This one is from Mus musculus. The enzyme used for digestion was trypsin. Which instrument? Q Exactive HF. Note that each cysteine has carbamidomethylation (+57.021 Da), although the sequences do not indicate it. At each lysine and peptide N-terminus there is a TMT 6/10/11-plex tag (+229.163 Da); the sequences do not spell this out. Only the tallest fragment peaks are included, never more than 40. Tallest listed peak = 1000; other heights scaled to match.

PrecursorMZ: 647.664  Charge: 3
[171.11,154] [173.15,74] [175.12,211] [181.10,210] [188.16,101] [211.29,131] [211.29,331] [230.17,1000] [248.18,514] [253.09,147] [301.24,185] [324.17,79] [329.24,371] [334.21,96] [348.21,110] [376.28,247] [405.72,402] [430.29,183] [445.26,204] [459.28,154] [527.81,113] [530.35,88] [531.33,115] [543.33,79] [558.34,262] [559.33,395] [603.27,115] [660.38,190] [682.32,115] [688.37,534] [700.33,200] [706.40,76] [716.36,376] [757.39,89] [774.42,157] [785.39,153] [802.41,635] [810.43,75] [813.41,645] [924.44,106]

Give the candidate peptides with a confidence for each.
{"VTEENPTQPPSREDL": "99%"}

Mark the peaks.
230.17 whole tag
813.41 y7
802.41 b5
688.37 b4
559.33 b3
716.36 y6
329.24 b1
660.38 a4
301.24 a1
430.29 b2
774.42 a5
785.39 b5-NH3
531.33 a3
682.32 internal PPSRED
924.44 y8-NH3

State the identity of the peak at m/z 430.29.
m/z 430.29 corresponds to b2, i.e. the first 2 residues (VT), charge 1+.

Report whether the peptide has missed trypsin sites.
Yes; the enzyme missed 1, after R12.

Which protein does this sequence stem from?
Protein disulfide isomerase Creld2 (Creld2, Q9CYA0), residues 336 to 350.